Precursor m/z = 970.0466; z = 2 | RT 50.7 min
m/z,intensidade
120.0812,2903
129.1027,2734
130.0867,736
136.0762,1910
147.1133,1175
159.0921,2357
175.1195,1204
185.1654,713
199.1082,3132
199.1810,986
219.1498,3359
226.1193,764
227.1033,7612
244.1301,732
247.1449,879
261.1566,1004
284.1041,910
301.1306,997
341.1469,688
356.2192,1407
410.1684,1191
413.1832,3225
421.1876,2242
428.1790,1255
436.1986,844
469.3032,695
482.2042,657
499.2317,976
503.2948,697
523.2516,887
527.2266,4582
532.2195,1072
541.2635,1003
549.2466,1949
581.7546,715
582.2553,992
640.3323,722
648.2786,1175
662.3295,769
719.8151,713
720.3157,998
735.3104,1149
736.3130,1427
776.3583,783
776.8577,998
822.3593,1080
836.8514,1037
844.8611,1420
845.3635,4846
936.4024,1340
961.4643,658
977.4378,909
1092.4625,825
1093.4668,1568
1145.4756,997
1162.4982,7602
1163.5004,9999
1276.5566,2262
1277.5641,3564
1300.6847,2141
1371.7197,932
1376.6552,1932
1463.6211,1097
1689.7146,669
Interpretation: LIEIVAPNKETIDSLQR (0.90)
Modifications: none | Formula: C85H147N23O28 | Calculated mass: 1938.0786 Da | Precursor error: +0.0 ppm | Explained intensity: 7% | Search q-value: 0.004 | Observed mass: 1938.079 Da
Ions assigned: 175.1195 is y1, 199.1810 is a2, 356.2192 is b3, 469.3032 is b4, 503.2948 is y4, 1300.6847 is y11, 1371.7197 is y12

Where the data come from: Proteomic stable isotope probing was used to identify active members of mouse cecal microbiota that assimilate carbon from glucose. Cecal microbiota were incubated anaerobically in deoxygenated M9 medium with 100% U-13C glucose, and proteins were analysed by metaproteomics to measure 13C incorporation. The sample: organism: mouse cecal microbiota; treatment: 100% U-13C glucose labelling; medium: deoxygenated M9 medium with 0.3 g/L sodium thioglycolate; setting: anaerobic incubation. The protease here was trypsin. Acquisition: HCD on Orbitrap Fusion Lumos.